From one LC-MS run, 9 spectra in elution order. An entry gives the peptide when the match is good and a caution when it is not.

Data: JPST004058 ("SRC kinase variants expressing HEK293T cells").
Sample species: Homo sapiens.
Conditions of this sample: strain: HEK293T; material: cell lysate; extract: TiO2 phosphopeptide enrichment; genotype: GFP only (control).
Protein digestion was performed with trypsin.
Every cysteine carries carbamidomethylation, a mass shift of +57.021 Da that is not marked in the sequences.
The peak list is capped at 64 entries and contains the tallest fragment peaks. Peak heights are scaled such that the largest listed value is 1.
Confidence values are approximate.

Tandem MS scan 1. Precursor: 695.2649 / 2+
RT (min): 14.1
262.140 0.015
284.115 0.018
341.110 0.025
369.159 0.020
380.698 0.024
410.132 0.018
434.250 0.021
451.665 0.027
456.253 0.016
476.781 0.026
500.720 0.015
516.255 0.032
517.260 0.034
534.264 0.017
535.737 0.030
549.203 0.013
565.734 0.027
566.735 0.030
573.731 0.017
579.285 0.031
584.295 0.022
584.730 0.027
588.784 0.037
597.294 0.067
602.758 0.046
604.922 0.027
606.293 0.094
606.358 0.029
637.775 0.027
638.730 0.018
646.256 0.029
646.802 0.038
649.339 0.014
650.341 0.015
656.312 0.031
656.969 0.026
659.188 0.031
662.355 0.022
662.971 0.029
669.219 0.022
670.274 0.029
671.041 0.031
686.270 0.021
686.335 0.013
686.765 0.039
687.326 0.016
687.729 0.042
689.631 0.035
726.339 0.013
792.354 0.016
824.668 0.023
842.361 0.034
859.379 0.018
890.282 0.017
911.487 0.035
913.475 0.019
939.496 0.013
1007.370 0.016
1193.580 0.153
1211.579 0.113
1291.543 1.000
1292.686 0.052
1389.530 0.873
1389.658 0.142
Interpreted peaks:
  262.140 y2
  686.335 y5
  911.487 y7
  890.282 b7
  602.758 y10-H3PO4++
  686.270 prec-H2O++
  686.765 prec-NH3++
  1389.530 prec
Plausible peptides: {"SGS[Phospho]S[Phospho]PKWTHDK": "30%", "S[Phospho]GSS[Phospho]PKWTHDK": "15%", "S[Phospho]GS[Phospho]SPKWTHDK": "5%"}

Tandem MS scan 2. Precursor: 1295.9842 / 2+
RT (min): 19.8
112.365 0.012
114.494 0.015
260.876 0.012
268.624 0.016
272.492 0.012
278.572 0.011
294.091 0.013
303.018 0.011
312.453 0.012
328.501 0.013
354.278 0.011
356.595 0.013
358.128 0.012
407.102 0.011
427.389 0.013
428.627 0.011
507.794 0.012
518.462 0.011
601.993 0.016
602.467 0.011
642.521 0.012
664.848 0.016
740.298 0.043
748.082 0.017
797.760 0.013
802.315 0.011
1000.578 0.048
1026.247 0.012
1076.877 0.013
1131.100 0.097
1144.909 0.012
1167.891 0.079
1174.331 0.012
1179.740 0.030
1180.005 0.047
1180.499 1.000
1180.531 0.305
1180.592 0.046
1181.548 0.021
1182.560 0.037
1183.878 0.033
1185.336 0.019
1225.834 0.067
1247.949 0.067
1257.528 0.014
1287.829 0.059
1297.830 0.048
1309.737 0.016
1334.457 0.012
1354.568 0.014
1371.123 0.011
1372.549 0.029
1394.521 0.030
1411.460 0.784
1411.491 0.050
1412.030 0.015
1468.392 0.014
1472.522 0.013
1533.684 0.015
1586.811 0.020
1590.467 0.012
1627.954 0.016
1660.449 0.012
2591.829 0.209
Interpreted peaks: no assignments
Plausible peptides: unidentified

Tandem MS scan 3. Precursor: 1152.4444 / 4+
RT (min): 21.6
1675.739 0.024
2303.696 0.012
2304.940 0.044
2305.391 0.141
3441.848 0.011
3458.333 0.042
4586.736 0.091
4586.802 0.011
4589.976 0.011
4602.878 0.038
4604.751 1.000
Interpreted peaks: no assignments
Plausible peptides: not identified

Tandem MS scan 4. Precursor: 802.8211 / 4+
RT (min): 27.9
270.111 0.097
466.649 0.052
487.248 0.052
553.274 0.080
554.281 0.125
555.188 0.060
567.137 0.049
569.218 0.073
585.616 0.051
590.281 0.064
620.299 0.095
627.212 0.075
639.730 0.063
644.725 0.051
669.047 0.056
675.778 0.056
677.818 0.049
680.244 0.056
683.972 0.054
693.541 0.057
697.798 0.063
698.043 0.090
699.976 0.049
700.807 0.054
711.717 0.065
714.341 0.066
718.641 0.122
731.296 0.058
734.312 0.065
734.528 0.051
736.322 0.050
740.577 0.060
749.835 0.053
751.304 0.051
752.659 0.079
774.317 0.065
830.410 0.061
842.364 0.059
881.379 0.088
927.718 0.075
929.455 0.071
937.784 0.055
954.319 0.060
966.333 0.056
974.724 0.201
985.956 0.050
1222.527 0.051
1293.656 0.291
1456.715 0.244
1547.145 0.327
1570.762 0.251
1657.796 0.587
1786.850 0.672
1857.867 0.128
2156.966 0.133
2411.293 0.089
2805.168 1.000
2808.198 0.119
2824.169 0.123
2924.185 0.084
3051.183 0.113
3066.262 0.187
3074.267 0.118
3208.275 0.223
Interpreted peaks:
  554.281 y9++
  1293.656 y11
  1456.715 y12
  1570.762 y13
  1657.796 y14
  553.274 y14+++
  1786.850 y15
  1857.867 y16
  929.455 y16++
  718.641 y18+++
  954.319 b9
  2156.966 y19-H3PO4
  270.111 b3-H2O
  3208.275 prec
Plausible peptides: {"GTEPS[Phospho]TDGETS[Phospho]EAESNYSVSEHHDTILR": "15%", "GTEPS[Phospho]TDGET[Phospho]SEAESNYSVSEHHDTILR": "15%", "GT[Phospho]EPSTDGETS[Phospho]EAESNYSVSEHHDTILR": "10%", "GT[Phospho]EPSTDGET[Phospho]SEAESNYSVSEHHDTILR": "10%"}

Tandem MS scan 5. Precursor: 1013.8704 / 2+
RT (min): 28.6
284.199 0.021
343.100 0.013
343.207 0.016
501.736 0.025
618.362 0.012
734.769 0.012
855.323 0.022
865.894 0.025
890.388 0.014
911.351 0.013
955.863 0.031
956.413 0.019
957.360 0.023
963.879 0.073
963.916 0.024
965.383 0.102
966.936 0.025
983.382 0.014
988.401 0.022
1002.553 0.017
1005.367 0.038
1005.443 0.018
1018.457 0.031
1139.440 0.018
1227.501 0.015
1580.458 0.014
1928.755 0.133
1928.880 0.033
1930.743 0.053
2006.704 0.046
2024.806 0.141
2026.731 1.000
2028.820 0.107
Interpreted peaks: no assignments
Plausible peptides: unidentified

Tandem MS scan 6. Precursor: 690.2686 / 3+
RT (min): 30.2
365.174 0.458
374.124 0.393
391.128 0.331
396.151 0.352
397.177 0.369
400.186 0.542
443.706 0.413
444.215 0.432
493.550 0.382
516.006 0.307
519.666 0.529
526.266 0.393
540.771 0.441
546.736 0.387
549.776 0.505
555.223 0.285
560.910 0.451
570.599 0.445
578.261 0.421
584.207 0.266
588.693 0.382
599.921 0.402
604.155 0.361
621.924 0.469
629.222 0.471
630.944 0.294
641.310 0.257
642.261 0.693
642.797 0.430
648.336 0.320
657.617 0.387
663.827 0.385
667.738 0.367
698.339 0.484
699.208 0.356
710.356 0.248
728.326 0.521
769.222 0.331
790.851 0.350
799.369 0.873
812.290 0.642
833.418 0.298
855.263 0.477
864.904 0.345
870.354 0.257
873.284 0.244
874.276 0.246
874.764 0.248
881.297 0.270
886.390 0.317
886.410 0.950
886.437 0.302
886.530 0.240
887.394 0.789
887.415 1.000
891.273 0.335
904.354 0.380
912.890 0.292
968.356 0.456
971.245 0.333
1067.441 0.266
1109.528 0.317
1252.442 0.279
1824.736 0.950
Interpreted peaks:
  526.266 y4
  641.310 y5
  728.326 y6
  799.369 y7
  400.186 y7++
  886.410 y8
  443.706 y8++
  549.776 y10++
  663.827 y12++
  790.851 y14++
  971.245 b8
  540.771 y10-H2O++
  698.339 y13-H3PO4++
  391.128 b4-H3PO4
  873.284 b8-H3PO4
  1252.442 b11-H2O
  657.617 prec-H3PO4+++
Plausible peptides: {"S[Phospho]SSM[Oxidation]SS[Phospho]IDLVSASDDVHR": "45%", "SS[Phospho]SM[Oxidation]SS[Phospho]IDLVSASDDVHR": "20%", "SSS[Phospho]M[Oxidation]SS[Phospho]IDLVSASDDVHR": "15%", "S[Phospho]SSM[Oxidation]S[Phospho]SIDLVSASDDVHR": "15%"}
Source protein: Ceramide transfer protein (CERT1, Q9Y5P4); Position in protein: 375-392; Taxon: Homo sapiens

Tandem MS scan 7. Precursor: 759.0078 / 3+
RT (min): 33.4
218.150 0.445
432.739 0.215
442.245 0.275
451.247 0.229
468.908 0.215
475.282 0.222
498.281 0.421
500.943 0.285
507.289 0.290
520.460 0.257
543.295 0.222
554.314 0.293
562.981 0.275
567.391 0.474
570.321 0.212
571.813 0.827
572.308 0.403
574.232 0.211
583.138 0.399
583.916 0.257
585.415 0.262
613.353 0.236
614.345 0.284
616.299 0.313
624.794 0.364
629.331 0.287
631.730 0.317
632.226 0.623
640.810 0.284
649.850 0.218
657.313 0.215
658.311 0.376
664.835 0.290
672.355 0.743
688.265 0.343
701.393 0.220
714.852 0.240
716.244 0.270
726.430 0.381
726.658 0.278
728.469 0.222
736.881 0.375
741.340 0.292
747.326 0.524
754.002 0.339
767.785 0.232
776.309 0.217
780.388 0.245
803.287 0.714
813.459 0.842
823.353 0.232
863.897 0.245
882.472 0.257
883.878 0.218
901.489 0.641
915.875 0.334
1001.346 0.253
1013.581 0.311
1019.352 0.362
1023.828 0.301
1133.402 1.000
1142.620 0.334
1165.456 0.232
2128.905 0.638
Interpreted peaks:
  218.150 y2
  716.244 y6
  803.287 y7
  1019.352 y9
  1133.402 y10
  631.730 y11++
  688.265 y12++
  613.353 b6
  726.430 b7
  813.459 b8
  1013.581 b10
  507.289 b10++
  1142.620 b11
  571.813 b11++
  672.355 b13++
  736.881 b14++
  780.388 b15++
  2128.905 b20
  1001.346 y9-H2O
  882.472 b9-H2O
  498.281 b10-H2O++
Plausible peptides: {"RASQGLLSSIENSESDS[Phospho]SEAK": "50%", "RASQGLLSSIENSESDSS[Phospho]EAK": "45%"}
Source protein: Telomere-associated protein RIF1 (RIF1, Q5UIP0); Position in protein: 1540-1560; Taxon: Homo sapiens

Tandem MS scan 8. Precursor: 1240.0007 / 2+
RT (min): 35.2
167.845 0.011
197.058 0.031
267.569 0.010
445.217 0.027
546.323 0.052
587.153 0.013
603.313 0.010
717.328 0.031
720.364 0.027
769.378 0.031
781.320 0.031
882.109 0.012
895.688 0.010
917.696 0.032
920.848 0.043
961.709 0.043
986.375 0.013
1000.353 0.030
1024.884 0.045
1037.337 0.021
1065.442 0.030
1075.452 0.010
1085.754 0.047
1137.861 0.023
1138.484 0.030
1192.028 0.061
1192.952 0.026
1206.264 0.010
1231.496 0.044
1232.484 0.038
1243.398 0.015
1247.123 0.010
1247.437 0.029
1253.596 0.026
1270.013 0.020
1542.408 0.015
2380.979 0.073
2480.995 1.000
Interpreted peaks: no assignments
Plausible peptides: unassigned

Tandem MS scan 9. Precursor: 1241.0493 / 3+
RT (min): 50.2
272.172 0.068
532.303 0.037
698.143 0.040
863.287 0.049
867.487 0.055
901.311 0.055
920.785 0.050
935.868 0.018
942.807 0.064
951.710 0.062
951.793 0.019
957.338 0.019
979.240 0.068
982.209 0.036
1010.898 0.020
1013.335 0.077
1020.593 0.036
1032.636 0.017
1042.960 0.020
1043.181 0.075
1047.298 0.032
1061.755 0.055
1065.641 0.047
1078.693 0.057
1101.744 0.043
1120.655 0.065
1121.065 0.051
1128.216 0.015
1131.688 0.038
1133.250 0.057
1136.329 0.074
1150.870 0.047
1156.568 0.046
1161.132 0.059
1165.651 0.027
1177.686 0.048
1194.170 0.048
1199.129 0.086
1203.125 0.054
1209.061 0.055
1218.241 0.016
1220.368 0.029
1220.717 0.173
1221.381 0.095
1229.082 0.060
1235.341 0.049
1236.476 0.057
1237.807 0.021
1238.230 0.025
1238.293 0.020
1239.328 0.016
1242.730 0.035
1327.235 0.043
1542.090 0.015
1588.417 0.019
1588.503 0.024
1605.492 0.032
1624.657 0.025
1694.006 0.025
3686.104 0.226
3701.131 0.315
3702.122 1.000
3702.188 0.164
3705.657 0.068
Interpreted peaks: no assignments
Plausible peptides: no peptide assigned